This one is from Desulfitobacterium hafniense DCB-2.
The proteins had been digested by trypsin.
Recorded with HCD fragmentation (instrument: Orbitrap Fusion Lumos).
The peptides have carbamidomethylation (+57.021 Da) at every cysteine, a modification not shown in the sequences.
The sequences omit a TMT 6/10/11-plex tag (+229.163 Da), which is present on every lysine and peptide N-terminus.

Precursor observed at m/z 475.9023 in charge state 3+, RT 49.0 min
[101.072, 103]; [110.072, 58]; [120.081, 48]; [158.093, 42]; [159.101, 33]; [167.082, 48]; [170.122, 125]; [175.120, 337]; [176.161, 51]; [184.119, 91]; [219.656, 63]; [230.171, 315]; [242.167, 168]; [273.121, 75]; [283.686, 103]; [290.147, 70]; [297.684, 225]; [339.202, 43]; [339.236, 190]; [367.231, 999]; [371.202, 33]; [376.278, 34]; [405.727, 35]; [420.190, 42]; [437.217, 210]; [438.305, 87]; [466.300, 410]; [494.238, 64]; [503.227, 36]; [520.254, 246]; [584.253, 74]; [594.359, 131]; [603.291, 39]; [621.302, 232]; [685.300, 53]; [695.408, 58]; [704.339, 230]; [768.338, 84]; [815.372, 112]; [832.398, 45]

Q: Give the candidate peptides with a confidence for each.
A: HVQM(+15.99)TM(+15.99)FDR
Confidence in the match: confident

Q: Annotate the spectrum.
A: 101.07 = imm Q | 110.07 = imm H | 120.08 = imm F | 158.09 = y1-NH3 | 175.12 = y1 | 184.12 = b1(2+) | 230.17 = whole tag | 273.12 = y2-NH3 | 290.15 = y2 | 297.68 = b3(2+) | 339.24 = a1 | 367.23 = b1 | 371.20 = b4(2+) | 420.19 = y3-NH3 | 437.22 = y3 | 438.31 = a2 | 466.30 = b2 | 520.25 = y4-CH4SO | 584.25 = y4 | 594.36 = b3 | 621.30 = y5-CH4SO | 685.30 = y5 | 768.34 = y6-CH4SO